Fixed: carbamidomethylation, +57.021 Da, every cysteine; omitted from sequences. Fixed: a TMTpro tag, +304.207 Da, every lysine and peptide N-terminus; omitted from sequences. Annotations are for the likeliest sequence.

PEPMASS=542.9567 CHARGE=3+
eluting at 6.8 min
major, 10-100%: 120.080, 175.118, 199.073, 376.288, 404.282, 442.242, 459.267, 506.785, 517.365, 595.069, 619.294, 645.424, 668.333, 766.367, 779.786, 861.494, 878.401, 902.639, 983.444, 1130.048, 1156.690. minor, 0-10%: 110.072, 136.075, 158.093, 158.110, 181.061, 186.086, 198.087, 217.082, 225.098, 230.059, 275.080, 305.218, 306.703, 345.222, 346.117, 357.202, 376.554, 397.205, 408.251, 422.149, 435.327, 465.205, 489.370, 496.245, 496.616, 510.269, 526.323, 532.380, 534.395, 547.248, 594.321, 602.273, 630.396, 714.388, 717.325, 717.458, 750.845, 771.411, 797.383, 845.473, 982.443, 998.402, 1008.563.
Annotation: 175.118 is y1 +R; 345.222 is y3 +AV; 459.267 is y4 +N; 619.294 is y5 +C; 766.367 is y6 +F; 982.443 is y8 +SE; 404.282 is b1 +V; 517.365 is b2 +L; 645.424 is b3 +Q; 861.494 is b5 +SE; 1008.563 is b6 +F; 158.093 is y1-NH3; 442.242 is y4-NH3; 602.273 is y5-NH3; 376.288 is a1; 489.370 is a2; 186.086 is int NA; 217.082 is int SE; 275.080 is int CN; 346.117 is int CNA; 422.149 is int FCN; 120.080 is F immonium
Peptide matches:
1. VLQSEFCNAVR | 0.99
Chemical formula: C64[13C]7H116N18[15N]2O21S
Theoretical neutral mass: 1625.8520 Da
Bonds covered: 8 of 10
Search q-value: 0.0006
From protein: Protein lin-7 homolog C (LIN7C, Q9NUP9)
Species: Homo sapiens
Precursor neutral mass: 1625.848 Da
Residues whose order the peaks leave open: S4-E5, A9-V10

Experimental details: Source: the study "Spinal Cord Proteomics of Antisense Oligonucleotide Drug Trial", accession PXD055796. The sample derives from Homo sapiens. Sample conditions: run type: fraction series; material: spinal cord tissue; extract: high-pH reversed-phase peptide fraction; fraction: 86. Protease: trypsin. The spectra come from Orbitrap Astral, and fragmentation was by HCD.